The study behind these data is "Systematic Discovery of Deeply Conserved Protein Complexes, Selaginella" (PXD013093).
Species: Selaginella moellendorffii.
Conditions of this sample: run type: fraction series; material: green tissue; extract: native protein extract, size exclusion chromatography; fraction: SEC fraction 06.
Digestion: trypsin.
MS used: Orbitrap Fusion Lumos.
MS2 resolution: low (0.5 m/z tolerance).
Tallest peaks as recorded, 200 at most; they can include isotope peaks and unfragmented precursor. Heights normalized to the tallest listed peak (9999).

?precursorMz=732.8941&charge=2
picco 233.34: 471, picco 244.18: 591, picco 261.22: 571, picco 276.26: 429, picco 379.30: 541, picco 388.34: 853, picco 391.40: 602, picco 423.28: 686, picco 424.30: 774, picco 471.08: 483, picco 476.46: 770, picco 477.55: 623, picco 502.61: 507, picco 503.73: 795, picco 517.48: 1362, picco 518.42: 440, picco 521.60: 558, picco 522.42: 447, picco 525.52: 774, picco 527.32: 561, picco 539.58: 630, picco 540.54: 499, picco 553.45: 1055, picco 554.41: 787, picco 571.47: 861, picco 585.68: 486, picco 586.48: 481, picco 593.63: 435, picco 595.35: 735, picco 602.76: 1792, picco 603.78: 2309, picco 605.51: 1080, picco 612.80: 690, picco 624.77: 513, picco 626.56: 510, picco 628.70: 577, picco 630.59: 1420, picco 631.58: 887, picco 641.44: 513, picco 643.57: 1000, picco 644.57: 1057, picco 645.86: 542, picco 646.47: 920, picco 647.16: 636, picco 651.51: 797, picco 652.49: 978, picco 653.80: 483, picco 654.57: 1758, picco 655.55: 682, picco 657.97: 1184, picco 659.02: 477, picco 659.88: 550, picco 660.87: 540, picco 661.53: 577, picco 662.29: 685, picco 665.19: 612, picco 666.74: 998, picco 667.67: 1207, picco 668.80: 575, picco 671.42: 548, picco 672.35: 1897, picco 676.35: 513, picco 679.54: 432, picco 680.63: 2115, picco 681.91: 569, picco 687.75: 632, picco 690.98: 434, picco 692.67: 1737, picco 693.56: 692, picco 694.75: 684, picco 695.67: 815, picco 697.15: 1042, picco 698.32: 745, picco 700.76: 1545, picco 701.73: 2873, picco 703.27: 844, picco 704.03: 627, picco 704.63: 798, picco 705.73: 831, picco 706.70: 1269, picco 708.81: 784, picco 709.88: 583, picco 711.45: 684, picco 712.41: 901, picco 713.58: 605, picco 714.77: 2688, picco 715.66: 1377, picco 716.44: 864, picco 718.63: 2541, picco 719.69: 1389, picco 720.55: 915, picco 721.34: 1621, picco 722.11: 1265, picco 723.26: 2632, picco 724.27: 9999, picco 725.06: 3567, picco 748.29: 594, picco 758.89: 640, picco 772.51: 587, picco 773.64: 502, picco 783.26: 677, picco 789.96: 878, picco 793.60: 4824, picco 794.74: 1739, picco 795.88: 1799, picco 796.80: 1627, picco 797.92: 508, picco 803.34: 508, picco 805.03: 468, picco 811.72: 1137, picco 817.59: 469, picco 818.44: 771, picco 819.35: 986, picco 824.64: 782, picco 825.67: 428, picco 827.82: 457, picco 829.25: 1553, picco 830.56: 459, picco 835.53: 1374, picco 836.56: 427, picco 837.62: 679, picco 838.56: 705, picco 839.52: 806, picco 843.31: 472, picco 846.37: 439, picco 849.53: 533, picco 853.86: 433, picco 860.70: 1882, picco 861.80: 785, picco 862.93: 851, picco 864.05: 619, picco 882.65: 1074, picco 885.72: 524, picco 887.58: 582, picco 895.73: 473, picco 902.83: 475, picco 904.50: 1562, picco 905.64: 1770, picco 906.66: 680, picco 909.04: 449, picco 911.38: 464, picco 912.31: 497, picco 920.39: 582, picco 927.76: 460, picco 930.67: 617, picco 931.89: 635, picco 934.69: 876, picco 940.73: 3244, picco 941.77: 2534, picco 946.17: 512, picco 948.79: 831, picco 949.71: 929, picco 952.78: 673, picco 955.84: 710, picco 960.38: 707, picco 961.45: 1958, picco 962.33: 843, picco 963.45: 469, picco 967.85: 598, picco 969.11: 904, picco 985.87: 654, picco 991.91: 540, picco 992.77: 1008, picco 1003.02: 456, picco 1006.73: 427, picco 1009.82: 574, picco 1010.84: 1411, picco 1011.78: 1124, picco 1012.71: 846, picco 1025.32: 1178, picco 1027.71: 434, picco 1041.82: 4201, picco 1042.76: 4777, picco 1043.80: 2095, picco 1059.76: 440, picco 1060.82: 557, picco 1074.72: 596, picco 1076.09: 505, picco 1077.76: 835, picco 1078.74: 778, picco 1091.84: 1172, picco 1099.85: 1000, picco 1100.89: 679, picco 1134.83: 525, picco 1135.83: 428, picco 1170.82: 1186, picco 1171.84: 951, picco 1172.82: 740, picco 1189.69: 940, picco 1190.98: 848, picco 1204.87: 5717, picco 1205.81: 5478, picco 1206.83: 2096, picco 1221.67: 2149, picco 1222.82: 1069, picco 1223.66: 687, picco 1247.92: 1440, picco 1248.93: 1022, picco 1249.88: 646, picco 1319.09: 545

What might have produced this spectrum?
LFYTFYLEGIAK (confidence 99%)

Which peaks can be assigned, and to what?
- a2+, 233.34
- y4+, 388.34
- b3+, 424.30
- y5+, 517.48
- y5+ 13C, 518.42
- b4+, 525.52
- y6+, 630.59
- a5+, 644.57
- b5-H2O+, 654.57
- b5-H2O+ 13C, 655.55
- b5+, 672.35
- precursor-H2O++, 724.27
- y7+, 793.60
- y7+ 13C, 794.74
- b6-H2O+, 817.59
- b6+, 835.53
- b6+ 13C, 836.56
- b7-H2O+, 930.67
- y8+, 940.73
- b7+, 948.79
- y9+, 1041.82
- b8-H2O+, 1059.76
- b8+, 1077.76
- b9+, 1134.83
- b9+ 13C, 1135.83
- y10+, 1204.87
- y10+ 13C, 1205.81
- b10+, 1247.92
- b10+ 13C, 1248.93

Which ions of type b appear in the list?
b3, b4, b5, b6, b7, b8, b9 and b10.

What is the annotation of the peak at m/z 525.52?
The signal at m/z 525.52 is annotated b4+: the first 4 residues (LFYT), charge 1+.

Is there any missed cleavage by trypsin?
The peptide contains none.